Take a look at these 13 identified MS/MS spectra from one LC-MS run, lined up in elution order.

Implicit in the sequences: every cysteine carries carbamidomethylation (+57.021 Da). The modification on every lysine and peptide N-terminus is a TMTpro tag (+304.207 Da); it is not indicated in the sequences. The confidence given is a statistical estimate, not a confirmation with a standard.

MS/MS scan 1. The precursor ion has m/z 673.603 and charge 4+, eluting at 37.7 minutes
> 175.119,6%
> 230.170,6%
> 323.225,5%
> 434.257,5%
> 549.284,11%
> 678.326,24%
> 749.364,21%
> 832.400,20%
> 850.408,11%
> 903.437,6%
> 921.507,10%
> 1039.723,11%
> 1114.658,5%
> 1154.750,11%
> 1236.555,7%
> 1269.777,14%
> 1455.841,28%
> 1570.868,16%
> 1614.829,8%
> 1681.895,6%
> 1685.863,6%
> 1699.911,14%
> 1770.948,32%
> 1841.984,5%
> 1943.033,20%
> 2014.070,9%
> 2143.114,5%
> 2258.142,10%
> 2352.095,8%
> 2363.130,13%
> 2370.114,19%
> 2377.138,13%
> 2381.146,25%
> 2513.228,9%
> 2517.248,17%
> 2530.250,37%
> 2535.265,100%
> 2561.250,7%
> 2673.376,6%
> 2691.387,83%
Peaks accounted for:
175.119 → y1
1039.723 → y3
1154.750 → y4
1269.777 → y5
1455.841 → y7
1570.868 → y8
1699.911 → y9
1770.948 → y10
1841.984 → y11
1943.033 → y12
2014.070 → y13
2143.114 → y14
2258.142 → y15
434.257 → b1
549.284 → b2
678.326 → b3
749.364 → b4
850.408 → b5
1236.555 → b9
1681.895 → y9-H2O
832.400 → b5-H2O
903.437 → b6-H2O
2691.387 → precursor
ID: EDEATAAEDADDDKKR, probability 99%
Elemental formula: C93[13C]21H186N24[15N]6O43 | Protein's organism: Rattus norvegicus

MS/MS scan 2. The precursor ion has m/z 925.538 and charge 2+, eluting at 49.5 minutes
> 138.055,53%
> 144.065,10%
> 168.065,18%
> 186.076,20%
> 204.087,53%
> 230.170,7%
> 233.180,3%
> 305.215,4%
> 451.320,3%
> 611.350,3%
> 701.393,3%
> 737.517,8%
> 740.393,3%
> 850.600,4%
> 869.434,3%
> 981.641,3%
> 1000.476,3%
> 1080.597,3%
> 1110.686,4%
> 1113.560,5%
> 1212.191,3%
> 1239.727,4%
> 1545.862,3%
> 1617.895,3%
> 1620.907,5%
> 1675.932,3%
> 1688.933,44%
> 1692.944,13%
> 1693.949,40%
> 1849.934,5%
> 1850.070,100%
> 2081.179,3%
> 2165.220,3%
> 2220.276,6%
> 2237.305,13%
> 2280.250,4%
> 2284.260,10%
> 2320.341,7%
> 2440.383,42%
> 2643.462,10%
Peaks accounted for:
451.320 → y1
611.350 → y2
740.393 → y3
869.434 → y4
1000.476 → y5
1113.560 → y6
737.517 → b1
850.600 → b2
981.641 → b3
1110.686 → b4
1239.727 → b5
1850.070 → precursor
305.215 → tag ion
ID: KLMEECK, probability 90%
Elemental formula: C62[13C]21H143N13[15N]6O22S2 | Protein's organism: Rattus norvegicus

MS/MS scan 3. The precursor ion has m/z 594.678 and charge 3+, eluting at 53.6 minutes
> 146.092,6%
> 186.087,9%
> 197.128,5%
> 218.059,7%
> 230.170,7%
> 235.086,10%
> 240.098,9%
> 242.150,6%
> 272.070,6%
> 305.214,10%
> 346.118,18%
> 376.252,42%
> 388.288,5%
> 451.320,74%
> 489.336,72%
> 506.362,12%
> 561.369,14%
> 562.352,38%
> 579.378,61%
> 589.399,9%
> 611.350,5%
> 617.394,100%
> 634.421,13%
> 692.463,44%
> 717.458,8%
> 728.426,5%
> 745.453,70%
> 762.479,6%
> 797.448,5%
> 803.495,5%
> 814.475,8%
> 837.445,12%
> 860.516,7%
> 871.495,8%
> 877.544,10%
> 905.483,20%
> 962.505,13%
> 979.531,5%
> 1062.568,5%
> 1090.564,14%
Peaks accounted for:
451.320 → y1
579.378 → y2
692.463 → y3
877.544 → y5
376.252 → b1
489.336 → b2
617.394 → b3
745.453 → b4
905.483 → b5
962.505 → b6
1090.564 → b7
561.369 → y2-H2O
562.352 → y2-NH3
803.495 → y4-NH3
860.516 → y5-NH3
728.426 → b4-NH3
589.399 → a3
717.458 → a4
1062.568 → a7
186.087 → internal GQ
218.059 → internal CG
242.150 → internal LQ
346.118 → internal QCG
305.214 → tag ion
ID: ALQQCGQLQK, probability 99%
Elemental formula: C64[13C]14H134N18[15N]4O22S | Protein's organism: Rattus norvegicus

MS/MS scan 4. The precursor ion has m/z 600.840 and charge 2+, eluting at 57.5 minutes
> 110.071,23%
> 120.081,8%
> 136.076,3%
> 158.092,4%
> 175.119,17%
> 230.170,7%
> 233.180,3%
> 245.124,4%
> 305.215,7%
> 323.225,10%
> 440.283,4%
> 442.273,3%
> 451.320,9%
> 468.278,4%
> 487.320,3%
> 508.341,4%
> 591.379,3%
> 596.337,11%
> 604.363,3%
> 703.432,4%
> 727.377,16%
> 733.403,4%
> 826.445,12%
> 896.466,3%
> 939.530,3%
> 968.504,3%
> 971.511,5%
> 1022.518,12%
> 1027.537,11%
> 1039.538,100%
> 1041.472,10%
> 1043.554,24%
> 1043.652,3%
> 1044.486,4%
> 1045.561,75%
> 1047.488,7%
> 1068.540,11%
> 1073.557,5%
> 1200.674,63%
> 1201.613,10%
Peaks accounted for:
175.119 → y1
733.403 → y6
468.278 → b1
596.337 → b2
727.377 → b3
826.445 → b4
939.530 → b5
158.092 → y1-NH3
245.124 → y2-NH3
440.283 → a1
1200.674 → precursor
136.076 → immonium Y
305.215 → tag ion
ID: YQMVISR, probability 99%
Elemental formula: C47[13C]7H90N12[15N]2O14S | Protein's organism: Rattus norvegicus

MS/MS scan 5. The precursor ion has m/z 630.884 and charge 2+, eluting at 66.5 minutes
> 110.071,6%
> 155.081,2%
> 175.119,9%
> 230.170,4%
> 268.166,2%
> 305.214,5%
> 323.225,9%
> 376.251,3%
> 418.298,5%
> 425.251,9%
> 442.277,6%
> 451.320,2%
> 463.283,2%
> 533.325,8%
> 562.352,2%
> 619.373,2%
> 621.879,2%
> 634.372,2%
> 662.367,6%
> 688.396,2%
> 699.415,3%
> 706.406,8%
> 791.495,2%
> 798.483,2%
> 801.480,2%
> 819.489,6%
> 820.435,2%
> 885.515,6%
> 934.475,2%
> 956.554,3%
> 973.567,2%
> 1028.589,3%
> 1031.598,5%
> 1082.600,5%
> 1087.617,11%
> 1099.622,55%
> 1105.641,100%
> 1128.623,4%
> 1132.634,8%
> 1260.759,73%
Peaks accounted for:
175.119 → y1
442.277 → y4
699.415 → y7
798.483 → y8
885.515 → y9
376.251 → b1
463.283 → b2
562.352 → b3
619.373 → b4
706.406 → b5
819.489 → b6
973.567 → b8
425.251 → y4-NH3
688.396 → b5-H2O
801.480 → b6-H2O
791.495 → a6
621.879 → precursor-H2O²⁺
1260.759 → precursor
305.214 → tag ion
ID: ASVGSLPGLR, probability 99%
Elemental formula: C49[13C]7H98N14[15N]2O16 | Protein's organism: Rattus norvegicus

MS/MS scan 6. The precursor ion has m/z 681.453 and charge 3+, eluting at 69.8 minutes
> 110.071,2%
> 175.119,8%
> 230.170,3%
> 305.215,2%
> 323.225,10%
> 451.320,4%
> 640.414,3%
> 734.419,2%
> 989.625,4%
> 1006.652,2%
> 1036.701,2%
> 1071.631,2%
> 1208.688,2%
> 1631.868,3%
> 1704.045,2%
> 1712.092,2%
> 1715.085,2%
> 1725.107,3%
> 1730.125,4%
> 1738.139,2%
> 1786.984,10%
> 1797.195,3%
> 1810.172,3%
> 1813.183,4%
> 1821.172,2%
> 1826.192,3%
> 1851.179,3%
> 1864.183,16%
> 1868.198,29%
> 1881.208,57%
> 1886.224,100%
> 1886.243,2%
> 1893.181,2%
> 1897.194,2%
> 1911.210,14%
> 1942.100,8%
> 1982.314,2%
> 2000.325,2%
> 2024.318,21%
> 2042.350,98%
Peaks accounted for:
175.119 → y1
640.414 → y6
1006.652 → y9
1036.701 → b4
1797.195 → b11
989.625 → y9-NH3
2042.350 → precursor
305.215 → tag ion
ID: SVLKPLRPILAAR, probability 90%
Elemental formula: C82[13C]14H170N22[15N]4O21 | Protein's organism: Rattus norvegicus

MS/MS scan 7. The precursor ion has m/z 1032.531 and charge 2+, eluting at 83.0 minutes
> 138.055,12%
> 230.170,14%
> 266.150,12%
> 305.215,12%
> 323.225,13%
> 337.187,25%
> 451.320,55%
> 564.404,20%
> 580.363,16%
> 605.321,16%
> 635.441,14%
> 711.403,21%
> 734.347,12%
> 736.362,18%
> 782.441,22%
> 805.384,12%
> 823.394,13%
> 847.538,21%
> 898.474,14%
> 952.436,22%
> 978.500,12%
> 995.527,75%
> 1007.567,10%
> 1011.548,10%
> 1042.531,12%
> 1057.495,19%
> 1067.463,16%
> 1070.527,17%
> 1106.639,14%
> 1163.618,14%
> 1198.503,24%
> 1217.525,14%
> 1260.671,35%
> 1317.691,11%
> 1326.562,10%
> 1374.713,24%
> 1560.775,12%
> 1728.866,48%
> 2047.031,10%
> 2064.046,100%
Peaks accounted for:
451.320 → y1
564.404 → y2
847.538 → y4
1007.567 → y5
1057.495 → b6
1217.525 → b7
2064.046 → precursor
305.215 → tag ion
ID: SLCYNDCPWIK, probability 90%
Elemental formula: C80[13C]14H144N18[15N]4O25S2 | Protein's organism: Rattus norvegicus

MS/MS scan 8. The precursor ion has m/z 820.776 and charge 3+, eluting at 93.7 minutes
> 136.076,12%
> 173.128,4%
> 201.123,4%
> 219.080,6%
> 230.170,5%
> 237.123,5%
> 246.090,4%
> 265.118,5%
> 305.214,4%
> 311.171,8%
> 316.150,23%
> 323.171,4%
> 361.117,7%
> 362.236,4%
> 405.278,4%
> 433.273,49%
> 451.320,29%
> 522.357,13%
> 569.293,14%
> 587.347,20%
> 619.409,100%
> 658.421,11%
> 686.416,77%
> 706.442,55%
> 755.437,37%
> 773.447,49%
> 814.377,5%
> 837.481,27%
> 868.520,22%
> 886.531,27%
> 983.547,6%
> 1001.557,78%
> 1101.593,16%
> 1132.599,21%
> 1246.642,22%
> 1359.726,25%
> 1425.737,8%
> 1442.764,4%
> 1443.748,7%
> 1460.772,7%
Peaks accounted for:
451.320 → y1
522.357 → y2
619.409 → y3
706.442 → y4
837.481 → y5
1101.593 → y7
362.236 → b1
433.273 → b2
587.347 → b4
686.416 → b5
773.447 → b6
886.531 → b7
1001.557 → b8
1132.599 → b9
1246.642 → b10
1359.726 → b11
1460.772 → b12
755.437 → b6-H2O
868.520 → b7-H2O
983.547 → b8-H2O
1442.764 → b12-H2O
1443.748 → b12-NH3
405.278 → a2
658.421 → a5
173.128 → internal SI-CO
201.123 → internal SI
219.080 → internal MS
237.123 → internal TY-CO
246.090 → internal MN
265.118 → internal TY
316.150 → internal SID
361.117 → internal DMN
569.293 → internal PGVSID
136.076 → immonium Y
305.214 → tag ion
ID: GAPGVSIDMNITYMSPAK, probability 99%
Elemental formula: C96[13C]14H180N22[15N]4O32S2 | Protein's organism: Rattus norvegicus

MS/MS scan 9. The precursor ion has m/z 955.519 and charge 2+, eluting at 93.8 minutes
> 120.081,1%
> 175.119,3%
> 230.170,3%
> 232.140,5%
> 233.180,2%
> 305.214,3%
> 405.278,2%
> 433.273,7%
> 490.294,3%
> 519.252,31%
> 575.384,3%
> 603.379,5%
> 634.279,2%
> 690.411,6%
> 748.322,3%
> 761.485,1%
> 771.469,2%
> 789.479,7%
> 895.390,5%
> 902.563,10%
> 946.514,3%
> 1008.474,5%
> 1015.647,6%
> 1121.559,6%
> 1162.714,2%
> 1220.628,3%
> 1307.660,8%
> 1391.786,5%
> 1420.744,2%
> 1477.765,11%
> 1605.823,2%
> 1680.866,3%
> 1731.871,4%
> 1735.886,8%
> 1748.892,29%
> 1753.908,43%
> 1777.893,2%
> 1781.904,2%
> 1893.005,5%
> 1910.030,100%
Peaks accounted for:
175.119 → y1
232.140 → y2
519.252 → y5
634.279 → y6
748.322 → y7
895.390 → y8
1008.474 → y9
1121.559 → y10
1220.628 → y11
1307.660 → y12
1420.744 → y13
1477.765 → y14
433.273 → b1
490.294 → b2
603.379 → b3
690.411 → b4
789.479 → b5
902.563 → b6
1015.647 → b7
1162.714 → b8
1391.786 → b10
771.469 → b5-H2O
405.278 → a1
575.384 → a3
761.485 → a5
946.514 → precursor-H2O²⁺
1910.030 → precursor
120.081 → immonium F
305.214 → tag ion
ID: QGLSVLLFNDGTEGR, probability 99%
Elemental formula: C77[13C]7H137N21[15N]2O27 | Protein's organism: Rattus norvegicus

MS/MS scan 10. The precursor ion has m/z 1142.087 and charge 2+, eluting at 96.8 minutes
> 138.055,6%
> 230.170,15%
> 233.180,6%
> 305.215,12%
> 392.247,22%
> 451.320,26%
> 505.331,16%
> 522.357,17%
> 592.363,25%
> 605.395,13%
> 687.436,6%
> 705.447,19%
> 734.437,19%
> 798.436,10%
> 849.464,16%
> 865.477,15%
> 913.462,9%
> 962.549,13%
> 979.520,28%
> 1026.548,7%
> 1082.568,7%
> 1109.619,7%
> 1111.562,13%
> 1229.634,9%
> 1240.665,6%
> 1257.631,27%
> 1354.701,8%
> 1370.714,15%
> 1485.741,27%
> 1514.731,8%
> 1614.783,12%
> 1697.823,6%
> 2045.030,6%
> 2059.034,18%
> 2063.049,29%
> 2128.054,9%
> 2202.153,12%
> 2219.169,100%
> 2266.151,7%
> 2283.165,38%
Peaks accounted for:
451.320 → y1
522.357 → y2
798.436 → y4
913.462 → y5
1026.548 → y6
392.247 → b1
505.331 → b2
592.363 → b3
705.447 → b4
865.477 → b5
979.520 → b6
1257.631 → b8
1370.714 → b9
1485.741 → b10
1614.783 → b11
605.395 → y3-CH4SO
734.437 → y4-CH4SO
849.464 → y5-CH4SO
962.549 → y6-CH4SO
1109.619 → y7-CH4SO
1240.665 → y8-CH4SO
1354.701 → y9-CH4SO
1514.731 → y10-CH4SO
687.436 → b4-H2O
1697.823 → b12-CH4SO
1229.634 → a8
2283.165 → precursor
305.215 → tag ion
ID: SLSLCNMFLDEM[+15.9949]AK, probability 99%
Elemental formula: C86[13C]14H165N19[15N]4O30S3 | Protein's organism: Rattus norvegicus

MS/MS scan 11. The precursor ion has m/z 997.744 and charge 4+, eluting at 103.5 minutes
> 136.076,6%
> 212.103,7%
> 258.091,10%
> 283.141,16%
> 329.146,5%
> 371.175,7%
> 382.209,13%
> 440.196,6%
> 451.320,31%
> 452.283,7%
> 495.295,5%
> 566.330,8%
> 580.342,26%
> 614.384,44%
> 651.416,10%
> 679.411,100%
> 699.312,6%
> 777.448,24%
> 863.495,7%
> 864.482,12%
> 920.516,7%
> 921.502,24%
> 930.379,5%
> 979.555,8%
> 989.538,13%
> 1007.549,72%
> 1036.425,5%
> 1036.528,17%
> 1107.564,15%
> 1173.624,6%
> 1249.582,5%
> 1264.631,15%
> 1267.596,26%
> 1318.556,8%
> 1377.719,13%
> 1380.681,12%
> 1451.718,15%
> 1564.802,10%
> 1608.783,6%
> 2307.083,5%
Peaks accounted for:
451.320 → y1
614.384 → y2
777.448 → y3
864.482 → y4
921.502 → y5
1036.528 → y6
1107.564 → y7
1267.596 → y8
1380.681 → y9
1451.718 → y10
1564.802 → y11
452.283 → b1
580.342 → b2
679.411 → b3
863.495 → b5
920.516 → b6
1007.549 → b7
1264.631 → b9
1377.719 → b10
1608.783 → b12
1249.582 → y8-H2O
989.538 → b7-H2O
2307.083 → b19-H2O
651.416 → a3
979.555 → a7
212.103 → internal PN
258.091 → internal PC
283.141 → internal PNA
329.146 → internal PSGS
371.175 → internal PCI
382.209 → internal PNAV
495.295 → internal PNAVI
566.330 → internal PNAVIA
136.076 → immonium Y
ID: FQVPSGSPCICAFGTEPNAVIAICADGSYYK, probability 99%
Elemental formula: C165[13C]14H273N39[15N]4O53S3

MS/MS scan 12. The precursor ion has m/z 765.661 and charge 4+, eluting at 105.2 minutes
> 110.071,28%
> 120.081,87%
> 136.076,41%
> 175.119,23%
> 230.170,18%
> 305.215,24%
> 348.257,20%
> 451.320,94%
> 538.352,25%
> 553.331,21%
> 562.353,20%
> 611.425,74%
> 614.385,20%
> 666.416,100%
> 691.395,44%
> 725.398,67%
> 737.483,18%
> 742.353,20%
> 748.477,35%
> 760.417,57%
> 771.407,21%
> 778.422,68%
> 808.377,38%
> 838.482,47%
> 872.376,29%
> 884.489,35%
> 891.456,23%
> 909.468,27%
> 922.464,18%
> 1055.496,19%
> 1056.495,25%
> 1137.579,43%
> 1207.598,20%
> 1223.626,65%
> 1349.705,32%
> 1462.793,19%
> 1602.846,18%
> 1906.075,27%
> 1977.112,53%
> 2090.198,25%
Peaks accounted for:
175.119 → y1
611.425 → y5
748.477 → y6
1349.705 → y11
1462.793 → y12
725.398 → b3
838.482 → b4
110.071 → immonium H
120.081 → immonium F
305.215 → tag ion
ID: FCIISGNQLLM[+15.9949]LDEDEIHPLLIR, probability 90%
Elemental formula: C130[13C]7H224N32[15N]2O40S2

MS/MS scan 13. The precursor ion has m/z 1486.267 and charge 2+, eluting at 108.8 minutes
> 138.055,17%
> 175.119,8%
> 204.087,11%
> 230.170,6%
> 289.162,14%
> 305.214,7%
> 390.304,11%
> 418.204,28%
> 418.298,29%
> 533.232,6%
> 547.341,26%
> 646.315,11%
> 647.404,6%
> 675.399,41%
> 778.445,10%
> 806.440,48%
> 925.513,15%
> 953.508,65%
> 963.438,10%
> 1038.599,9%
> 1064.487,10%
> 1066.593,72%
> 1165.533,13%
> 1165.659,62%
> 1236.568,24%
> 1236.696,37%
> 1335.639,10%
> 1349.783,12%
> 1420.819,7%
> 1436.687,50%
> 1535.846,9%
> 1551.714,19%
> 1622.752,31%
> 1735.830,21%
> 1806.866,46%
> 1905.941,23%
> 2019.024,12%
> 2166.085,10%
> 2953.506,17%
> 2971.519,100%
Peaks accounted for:
175.119 → y1
289.162 → y2
418.204 → y3
533.232 → y4
646.315 → y5
963.438 → y8
1064.487 → y9
1165.533 → y10
1236.568 → y11
1335.639 → y12
1436.687 → y13
1551.714 → y14
1622.752 → y15
1735.830 → y16
1806.866 → y17
1905.941 → y18
2019.024 → y19
2166.085 → y20
418.298 → b1
547.341 → b2
675.399 → b3
806.440 → b4
953.508 → b5
1066.593 → b6
1165.659 → b7
1236.696 → b8
1349.783 → b9
1420.819 → b10
1535.846 → b11
390.304 → a1
647.404 → a3
778.445 → a4
925.513 → a5
1038.599 → a6
2971.519 → precursor
305.214 → tag ion
ID: LEQMFLVALADTVATTSTELDENR, probability 99%
Elemental formula: C122[13C]7H212N30[15N]2O45S | Protein's organism: Rattus norvegicus

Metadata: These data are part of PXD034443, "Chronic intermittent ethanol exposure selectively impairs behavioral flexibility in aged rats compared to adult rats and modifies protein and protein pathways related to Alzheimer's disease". The sample was taken from Rattus norvegicus. The sample: material: hippocampus; time: young adult (8 weeks old at start); tmt mix: ethanol gavage and water gavage rats; fraction: 9. Protease: trypsin. The measurements were made on Q Exactive HF.